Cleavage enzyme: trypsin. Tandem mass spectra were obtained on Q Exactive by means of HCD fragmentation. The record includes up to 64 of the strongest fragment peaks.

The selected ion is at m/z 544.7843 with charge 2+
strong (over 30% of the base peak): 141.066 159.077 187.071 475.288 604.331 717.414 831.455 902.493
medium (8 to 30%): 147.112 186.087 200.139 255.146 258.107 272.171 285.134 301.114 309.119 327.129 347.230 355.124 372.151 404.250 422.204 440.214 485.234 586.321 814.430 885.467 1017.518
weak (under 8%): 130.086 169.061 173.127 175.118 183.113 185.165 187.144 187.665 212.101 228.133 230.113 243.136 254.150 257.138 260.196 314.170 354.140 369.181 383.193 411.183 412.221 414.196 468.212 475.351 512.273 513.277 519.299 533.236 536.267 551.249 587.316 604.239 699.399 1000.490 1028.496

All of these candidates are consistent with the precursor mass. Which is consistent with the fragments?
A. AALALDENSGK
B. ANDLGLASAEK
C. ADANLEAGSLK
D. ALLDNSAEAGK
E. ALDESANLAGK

Answer: C
Matched ions (b and y): 2 for A, 5 for B, 14 for C, 2 for D and 2 for E.

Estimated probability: 99%
Ions assigned:
  130.09 y1-NH3
  147.11 y1
  159.08 a2
  169.06 b2-H2O
  186.09 internal AN
  187.07 b2
  200.14 internal NL-CO
  228.13 internal NL
  230.11 a3
  243.14 internal LE
  258.11 b3
  260.20 y2
  301.11 internal DAN
  314.17 internal LEA
  347.23 y3
  354.14 b4-H2O
  355.12 b4-NH3
  372.15 b4
  404.25 y4
  414.20 internal DANL
  468.21 b5-NH3
  475.29 y5
  485.23 b5
  536.27 prec-NH3(2+)
  586.32 y6-H2O
  604.33 y6
  699.40 y7-H2O
  717.41 y7
  814.43 y8-NH3
  831.46 y8
  885.47 y9-NH3
  902.49 y9
  1000.49 y10-NH3
  1017.52 y10